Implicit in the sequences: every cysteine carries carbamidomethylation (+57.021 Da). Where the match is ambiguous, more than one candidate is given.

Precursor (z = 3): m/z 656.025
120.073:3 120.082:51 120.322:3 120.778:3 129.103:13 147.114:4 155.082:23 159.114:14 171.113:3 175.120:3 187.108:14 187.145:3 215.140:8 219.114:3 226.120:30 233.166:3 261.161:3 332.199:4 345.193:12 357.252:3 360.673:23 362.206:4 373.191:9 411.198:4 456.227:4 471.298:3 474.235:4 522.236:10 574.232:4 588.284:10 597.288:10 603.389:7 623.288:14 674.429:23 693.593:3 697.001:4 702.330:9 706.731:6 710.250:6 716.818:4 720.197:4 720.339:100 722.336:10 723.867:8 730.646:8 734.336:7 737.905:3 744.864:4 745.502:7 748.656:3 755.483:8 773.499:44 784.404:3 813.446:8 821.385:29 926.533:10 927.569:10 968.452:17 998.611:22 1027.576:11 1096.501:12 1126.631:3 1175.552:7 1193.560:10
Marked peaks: 720.34 = y6; 120.08 = immonium F; 773.50 = b7; 226.12 = internal-PGA; 821.39 = y7; 155.08 = internal-PG; 674.43 = b6; 360.67 = y6++; 998.61 = b10; 968.45 = y8; 623.29 = y5; 129.10 = y1-H2O; 1096.50 = y10; 597.29 = y11++; 588.28 = y11-H2O++; 927.57 = b9; 522.24 = y4; 1193.56 = y11; 702.33 = y6-H2O; 373.19 = internal-PGAF; 755.48 = b7-H2O; 215.14 = internal-TI; 603.39 = b5; 1175.55 = y11-H2O; 745.50 = a7; 474.24 = internal-PGAFT; 147.11 = y1; 411.20 = y7++; 362.21 = y3; 332.20 = internal-LFA; 574.23 = internal-PTCSQ; 233.17 = internal-LF-CO; 171.11 = internal-AV; 187.15 = internal-TI-CO; 219.11 = internal-FA; 261.16 = internal-LF
Candidate sequences:
1. KTILFAVPGAFTPTCSQK [high, 99%]
Theoretical neutral mass: 1965.0394 Da
Share of listed intensity explained: 76%
Cleavages seen: 12 of 17
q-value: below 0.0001

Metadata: Sample origin: Arabidopsis thaliana. Experimental condition: strain: Col-0; genotype: wild type; material: seedlings (cotyledons); treatment: lincomycin; time: 6 days after sowing; extract: soluble protein fraction. Protease used: trypsin. Source instrument: Q Exactive.